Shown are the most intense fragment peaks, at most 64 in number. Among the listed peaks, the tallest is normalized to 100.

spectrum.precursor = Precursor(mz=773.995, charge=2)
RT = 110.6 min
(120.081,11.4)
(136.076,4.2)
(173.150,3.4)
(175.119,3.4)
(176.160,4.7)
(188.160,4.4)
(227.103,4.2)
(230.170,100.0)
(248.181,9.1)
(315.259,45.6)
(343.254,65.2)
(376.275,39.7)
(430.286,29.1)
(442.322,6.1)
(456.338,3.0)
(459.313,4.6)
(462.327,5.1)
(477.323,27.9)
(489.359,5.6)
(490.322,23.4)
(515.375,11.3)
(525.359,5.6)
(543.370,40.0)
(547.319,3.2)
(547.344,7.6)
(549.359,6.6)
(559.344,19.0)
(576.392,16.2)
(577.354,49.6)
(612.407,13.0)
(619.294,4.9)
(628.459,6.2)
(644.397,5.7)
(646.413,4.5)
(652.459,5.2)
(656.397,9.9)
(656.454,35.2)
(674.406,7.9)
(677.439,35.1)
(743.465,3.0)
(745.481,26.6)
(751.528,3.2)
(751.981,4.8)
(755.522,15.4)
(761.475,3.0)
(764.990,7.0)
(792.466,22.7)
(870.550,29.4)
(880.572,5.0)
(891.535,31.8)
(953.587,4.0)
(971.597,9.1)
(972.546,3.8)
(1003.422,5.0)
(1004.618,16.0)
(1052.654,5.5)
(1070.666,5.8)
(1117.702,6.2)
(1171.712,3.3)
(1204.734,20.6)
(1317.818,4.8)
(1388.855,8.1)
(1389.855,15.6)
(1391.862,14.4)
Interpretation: [TMT6plex]-ISLIVDTVTK[TMT6plex] (prob. 0.99)
Modifications: a TMT 6/10/11-plex tag on the N-terminus and a TMT 6/10/11-plex tag on K10; Theoretical neutral mass: 1545.9747 Da; Bond coverage: 9 of 9; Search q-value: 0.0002; Protein's organism: Drosophila melanogaster
Fragment assignments: cleaved tag = 230.170, b1 = 343.254, a1 = 315.259, b3 = 543.370, y1 = 376.275, b4 = 656.454, y4 = 677.439, y6 = 891.535, b6 = 870.550, b2 = 430.286, y2 = 477.323, y5 = 792.466, y9 = 1204.734, y3 = 576.392, y7 = 1004.618, b5 = 755.522, a3 = 515.375, b7 = 971.597, prec-H2O++ = 764.990, a4 = 628.459, y8 = 1117.702, b8 = 1070.666, b3-H2O = 525.359, b8-H2O = 1052.654, y2-H2O = 459.313, b7-H2O = 953.587, b9 = 1171.712

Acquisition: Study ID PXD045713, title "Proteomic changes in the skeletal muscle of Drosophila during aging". The sample was obtained from Drosophila melanogaster. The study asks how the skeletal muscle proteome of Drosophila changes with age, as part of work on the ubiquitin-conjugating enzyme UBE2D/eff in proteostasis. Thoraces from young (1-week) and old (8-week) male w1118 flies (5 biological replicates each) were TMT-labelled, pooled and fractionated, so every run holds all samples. Recorded for this sample: run type: fraction series; strain: w1118; material: thorax (skeletal muscle), male; mixed conditions: age 1 week and 8 weeks; fraction: 14. The peptides result from digestion with trypsin. MS instrument: Orbitrap Fusion | fragmentation: HCD.